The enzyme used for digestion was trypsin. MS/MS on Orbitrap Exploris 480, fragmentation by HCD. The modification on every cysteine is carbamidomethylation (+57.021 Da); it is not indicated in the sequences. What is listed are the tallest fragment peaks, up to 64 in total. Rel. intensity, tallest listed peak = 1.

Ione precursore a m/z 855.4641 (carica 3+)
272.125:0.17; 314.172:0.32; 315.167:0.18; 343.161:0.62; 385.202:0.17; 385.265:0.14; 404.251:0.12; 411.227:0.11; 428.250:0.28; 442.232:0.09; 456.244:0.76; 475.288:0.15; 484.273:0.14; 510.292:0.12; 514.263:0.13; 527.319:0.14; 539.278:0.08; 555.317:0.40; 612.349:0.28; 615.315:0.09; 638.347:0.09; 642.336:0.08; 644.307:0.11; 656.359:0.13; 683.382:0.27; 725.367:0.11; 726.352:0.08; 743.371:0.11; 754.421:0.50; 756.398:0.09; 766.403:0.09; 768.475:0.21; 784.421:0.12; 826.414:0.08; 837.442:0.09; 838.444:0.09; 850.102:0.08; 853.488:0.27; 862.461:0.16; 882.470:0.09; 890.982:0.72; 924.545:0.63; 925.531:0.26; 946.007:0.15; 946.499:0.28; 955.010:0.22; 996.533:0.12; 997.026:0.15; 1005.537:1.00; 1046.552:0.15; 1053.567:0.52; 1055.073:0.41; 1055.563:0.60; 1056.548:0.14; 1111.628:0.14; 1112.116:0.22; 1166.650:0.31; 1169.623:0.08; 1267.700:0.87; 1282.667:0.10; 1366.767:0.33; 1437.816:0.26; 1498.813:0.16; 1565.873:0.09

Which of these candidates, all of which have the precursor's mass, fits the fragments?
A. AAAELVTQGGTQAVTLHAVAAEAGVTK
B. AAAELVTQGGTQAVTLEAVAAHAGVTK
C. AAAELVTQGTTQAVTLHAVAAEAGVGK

AAAELVTQGGTQAVTLEAVAAHAGVTK, choice B. How many b and y ions does each candidate match? 19 for A, 23 for B and 13 for C.

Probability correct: 99%
Explained peaks:
1005.537 y21++
1267.700 y13+
456.244 b5+
890.982 y19++
343.161 b4+
1053.567 y11+
754.421 y8+
1055.073 y22++
555.317 b6+
1366.767 y14+
314.172 AEL internal
1166.650 y12+
428.250 a5+
946.499 y20-NH3++
612.349 y6+
853.488 y9+
683.382 y7+
1437.816 y15+
955.010 y20++
315.167 a4+
272.125 AAE internal
862.461 y18++
997.026 y21-NH3++
1046.552 y22-NH3++
475.288 y5+
946.007 y20-H2O++
527.319 a6+
1111.628 y23++
656.359 b7+
784.421 b8+
404.251 y4+
996.533 y21-H2O++
1565.873 y16+
882.470 y19-NH3++
638.347 b7-H2O+
766.403 b8-H2O+